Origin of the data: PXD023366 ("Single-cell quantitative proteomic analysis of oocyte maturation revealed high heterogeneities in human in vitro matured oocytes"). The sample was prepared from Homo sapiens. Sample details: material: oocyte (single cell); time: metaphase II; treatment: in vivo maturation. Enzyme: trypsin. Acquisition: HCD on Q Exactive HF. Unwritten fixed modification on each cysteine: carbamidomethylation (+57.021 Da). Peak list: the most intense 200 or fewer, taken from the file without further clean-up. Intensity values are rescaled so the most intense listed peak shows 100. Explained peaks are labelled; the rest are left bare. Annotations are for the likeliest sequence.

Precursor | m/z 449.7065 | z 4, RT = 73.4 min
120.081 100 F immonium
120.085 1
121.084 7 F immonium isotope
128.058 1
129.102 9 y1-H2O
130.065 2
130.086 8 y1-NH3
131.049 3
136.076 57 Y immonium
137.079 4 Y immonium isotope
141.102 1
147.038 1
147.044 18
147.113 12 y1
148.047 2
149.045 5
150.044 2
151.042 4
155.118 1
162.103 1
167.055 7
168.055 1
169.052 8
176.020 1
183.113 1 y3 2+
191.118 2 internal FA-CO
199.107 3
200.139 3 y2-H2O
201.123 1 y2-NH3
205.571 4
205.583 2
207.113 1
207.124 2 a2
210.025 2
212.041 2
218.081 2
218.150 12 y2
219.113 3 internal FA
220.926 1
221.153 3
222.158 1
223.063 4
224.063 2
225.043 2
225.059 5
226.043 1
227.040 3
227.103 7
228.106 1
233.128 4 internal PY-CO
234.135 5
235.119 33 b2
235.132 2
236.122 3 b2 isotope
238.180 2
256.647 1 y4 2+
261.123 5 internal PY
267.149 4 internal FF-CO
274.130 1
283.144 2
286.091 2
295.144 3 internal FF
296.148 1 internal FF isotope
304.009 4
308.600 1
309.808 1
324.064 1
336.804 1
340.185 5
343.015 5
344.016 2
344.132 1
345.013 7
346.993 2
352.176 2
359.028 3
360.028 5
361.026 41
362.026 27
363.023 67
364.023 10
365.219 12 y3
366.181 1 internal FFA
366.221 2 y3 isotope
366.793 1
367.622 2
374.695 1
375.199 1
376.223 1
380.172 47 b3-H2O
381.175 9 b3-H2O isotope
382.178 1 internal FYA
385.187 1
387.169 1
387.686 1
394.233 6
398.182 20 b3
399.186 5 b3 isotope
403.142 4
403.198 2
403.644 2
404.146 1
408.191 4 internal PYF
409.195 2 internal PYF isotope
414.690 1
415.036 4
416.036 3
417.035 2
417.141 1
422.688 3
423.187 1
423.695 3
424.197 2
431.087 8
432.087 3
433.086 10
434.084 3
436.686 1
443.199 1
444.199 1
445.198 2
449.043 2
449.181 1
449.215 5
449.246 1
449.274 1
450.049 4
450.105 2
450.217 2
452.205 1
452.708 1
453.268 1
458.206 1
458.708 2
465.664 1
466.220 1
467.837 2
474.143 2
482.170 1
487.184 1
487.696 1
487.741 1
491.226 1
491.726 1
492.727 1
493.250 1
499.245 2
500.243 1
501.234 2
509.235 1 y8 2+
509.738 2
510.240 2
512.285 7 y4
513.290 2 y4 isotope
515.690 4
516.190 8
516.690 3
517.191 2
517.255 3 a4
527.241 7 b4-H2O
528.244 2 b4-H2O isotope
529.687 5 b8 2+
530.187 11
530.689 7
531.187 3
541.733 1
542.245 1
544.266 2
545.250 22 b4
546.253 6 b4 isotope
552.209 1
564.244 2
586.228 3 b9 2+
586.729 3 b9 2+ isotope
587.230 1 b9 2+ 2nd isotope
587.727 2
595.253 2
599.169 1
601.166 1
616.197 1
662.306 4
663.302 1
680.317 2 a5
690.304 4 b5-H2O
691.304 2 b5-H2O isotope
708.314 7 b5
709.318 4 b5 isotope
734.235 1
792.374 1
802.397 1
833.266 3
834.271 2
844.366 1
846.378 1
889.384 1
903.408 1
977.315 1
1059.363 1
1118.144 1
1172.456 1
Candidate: HPYFYAPELLFFAK and an iron(III) ion in place of three protons (+52.911 Da), position not fixed by the fragments [0.90]
Measured neutral mass: 1794.797 Da